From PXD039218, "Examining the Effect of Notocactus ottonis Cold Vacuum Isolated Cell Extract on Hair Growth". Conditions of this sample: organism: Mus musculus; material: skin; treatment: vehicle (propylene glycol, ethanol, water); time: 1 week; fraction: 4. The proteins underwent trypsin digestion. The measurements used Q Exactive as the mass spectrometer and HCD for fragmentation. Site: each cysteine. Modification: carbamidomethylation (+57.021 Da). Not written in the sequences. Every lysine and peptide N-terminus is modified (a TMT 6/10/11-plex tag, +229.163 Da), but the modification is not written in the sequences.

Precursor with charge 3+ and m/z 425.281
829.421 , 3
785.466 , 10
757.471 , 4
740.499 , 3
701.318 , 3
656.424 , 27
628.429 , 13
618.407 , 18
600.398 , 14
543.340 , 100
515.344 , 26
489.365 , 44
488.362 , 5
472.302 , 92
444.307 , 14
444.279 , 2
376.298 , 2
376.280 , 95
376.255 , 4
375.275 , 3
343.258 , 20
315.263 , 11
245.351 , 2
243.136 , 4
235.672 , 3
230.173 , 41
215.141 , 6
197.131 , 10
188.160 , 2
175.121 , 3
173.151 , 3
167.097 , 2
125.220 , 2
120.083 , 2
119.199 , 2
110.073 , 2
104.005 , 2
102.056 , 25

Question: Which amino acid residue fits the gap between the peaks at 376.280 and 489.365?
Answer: The residue matching the gap of 113.085 is leucine or isoleucine (L/I), residue mass 113.084.

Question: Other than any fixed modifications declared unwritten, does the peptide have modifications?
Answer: No, none to report.

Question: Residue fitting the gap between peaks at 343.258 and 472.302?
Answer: The spacing comes out at 129.044. That corresponds to glutamate (E), residue mass 129.043.

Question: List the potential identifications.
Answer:
1. LEALELK	99%

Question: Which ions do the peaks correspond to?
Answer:
mz,ion
376.280,y1 +K
489.365,y2 +L
618.407,y3 +E
343.258,b1 +L
472.302,b2 +E
543.340,b3 +A
656.424,b4 +L
785.466,b5 +E
600.398,y3-H2O
315.263,a1
444.307,a2
515.344,a3
628.429,a4
757.471,a5
215.141,LE-CO internal
243.136,LE internal
102.056,Imm-E
230.173,intact tag

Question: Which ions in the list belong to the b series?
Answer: b1, b2, b3, b4 and b5.

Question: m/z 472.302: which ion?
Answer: The signal at m/z 472.302 corresponds to b2, namely the first 2 residues (LE), charge 1+.

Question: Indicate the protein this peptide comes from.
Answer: Probable helicase with zinc finger domain (Helz, Q6DFV5, Mus musculus), residues 1089 to 1095; the same sequence is also encoded elsewhere (other genes: 1).

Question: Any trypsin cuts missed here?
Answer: No, none.